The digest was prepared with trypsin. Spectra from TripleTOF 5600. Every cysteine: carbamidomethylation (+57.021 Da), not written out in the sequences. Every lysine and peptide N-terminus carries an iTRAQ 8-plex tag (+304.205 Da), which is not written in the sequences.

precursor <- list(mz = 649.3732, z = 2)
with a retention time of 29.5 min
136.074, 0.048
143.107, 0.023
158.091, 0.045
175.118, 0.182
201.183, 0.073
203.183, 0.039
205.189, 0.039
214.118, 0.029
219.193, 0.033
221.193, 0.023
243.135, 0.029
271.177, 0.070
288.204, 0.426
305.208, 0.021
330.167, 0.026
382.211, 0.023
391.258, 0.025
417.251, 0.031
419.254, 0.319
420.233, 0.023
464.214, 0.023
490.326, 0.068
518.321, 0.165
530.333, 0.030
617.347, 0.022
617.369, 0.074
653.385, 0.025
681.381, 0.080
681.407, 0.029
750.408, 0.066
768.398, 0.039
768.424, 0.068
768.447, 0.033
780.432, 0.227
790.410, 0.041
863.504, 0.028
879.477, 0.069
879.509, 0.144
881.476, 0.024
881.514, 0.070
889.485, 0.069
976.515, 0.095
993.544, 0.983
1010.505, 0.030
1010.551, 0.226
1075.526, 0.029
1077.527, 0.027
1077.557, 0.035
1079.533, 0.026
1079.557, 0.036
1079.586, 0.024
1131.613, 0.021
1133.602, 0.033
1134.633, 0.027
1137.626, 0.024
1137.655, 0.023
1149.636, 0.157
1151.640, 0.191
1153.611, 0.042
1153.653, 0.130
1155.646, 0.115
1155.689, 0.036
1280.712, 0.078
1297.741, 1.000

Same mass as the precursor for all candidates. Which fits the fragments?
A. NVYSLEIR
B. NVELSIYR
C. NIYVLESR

Answer A: NVYSLEIR.

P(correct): 99%
Ion assignments:
imm. Y: 136.074
y1-NH3: 158.091
y1: 175.118
y2-NH3: 271.177
y2: 288.204
internal SLE: 330.167
y6-NH3²⁺: 382.211
a1: 391.258
y3: 417.251
b1: 419.254
a2: 490.326
b2: 518.321
y4: 530.333
y5: 617.369
a3: 653.385
b3: 681.381
b4-H2O: 750.408
b4: 768.424
y6: 780.432
b5-H2O: 863.504
y7: 879.509
b5: 881.514
b6-NH3: 993.544
b6: 1010.551
precursor: 1297.741